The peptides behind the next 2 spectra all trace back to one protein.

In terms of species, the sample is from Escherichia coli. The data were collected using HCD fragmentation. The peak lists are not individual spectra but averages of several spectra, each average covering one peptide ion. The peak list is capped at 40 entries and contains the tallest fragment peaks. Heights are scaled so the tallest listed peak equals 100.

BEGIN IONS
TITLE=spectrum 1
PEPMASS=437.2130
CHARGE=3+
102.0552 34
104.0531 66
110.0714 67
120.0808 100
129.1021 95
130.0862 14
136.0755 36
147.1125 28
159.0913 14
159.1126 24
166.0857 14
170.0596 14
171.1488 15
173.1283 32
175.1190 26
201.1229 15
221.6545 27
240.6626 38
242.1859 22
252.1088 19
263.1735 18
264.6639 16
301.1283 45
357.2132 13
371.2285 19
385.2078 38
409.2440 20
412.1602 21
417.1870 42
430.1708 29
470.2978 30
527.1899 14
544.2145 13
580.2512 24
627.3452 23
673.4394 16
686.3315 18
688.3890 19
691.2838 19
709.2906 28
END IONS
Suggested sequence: LKEVMEYHNF
Posterior probability: 99%
Close rivals: none
Matched peaks: E immonium 102.0552, M immonium 104.0531, H immonium 110.0714, F immonium 120.0808, Y immonium 136.0755, y1 166.0857, b2 242.1859, internal HN 252.1088, internal YH 301.1283, internal KEV 357.2132, b3 371.2285, y6-NH3²⁺ 412.1602, y3 417.1870, internal EYH 430.1708, b4 470.2978, internal EYHN 544.2145, y4 580.2512, y5-H2O 691.2838, y5 709.2906

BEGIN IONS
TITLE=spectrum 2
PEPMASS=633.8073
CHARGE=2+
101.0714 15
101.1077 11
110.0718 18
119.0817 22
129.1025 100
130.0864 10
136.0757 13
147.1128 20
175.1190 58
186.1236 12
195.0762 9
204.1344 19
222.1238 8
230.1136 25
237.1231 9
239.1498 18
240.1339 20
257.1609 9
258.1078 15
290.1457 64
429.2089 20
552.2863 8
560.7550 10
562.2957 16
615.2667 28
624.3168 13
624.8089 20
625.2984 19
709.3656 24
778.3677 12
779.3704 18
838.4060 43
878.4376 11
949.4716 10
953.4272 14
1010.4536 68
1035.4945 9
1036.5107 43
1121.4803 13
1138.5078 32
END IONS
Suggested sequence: KQGN[Deamidated]EFGATTGR
Posterior probability: 99%
Close rivals: none
Matched peaks: Q immonium 101.0714, a1 101.1077, y1 175.1190, internal GAT 230.1136, b2-H2O 239.1498, b2-NH3 240.1339, b2 257.1609, b4 429.2089, y11-H2O²⁺ 560.7550, y6 562.2957, parent-H2O²⁺ 624.8089, parent-NH3²⁺ 625.2984, y7 709.3656, y8 838.4060, y9 953.4272, y10 1010.4536, y11-NH3 1121.4803, y11 1138.5078

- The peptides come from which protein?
  Adenylosuccinate synthetase (purA, P0A7D4).

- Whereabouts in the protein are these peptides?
  LKEVMEYHNF (162-171), KQGNEFGATTGR (293-304).

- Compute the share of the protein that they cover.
  Sequence coverage: 22/432 residues, 5%.